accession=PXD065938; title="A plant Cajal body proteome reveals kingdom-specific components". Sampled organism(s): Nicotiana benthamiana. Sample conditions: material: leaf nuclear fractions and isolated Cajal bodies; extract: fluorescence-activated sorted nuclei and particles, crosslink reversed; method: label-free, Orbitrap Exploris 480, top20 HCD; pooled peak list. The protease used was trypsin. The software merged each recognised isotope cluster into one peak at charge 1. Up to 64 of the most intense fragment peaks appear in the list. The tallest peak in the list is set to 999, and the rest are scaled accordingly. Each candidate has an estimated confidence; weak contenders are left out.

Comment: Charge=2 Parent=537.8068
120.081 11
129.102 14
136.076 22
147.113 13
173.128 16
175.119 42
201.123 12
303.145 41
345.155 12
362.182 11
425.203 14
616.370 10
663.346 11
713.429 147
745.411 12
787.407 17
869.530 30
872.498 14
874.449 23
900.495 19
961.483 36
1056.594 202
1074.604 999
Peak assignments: 175.12: y1; 713.43: y7; 869.53: y8; 362.18: b2; 787.41: b7; 900.50: b8; 345.16: b2-NH3; 872.50: a8; 1074.60: p; 136.08: imm Y
Match: [Acetyl]-YRPGTVALR - 85%
Chemical formula: C48H79N15O13; Monoisotopic mass: 1073.5982 Da; Precursor mass error: +0.8 ppm; Backbone bonds with an ion: 4 of 8; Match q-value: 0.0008; Stretches of unproven order: P3-A7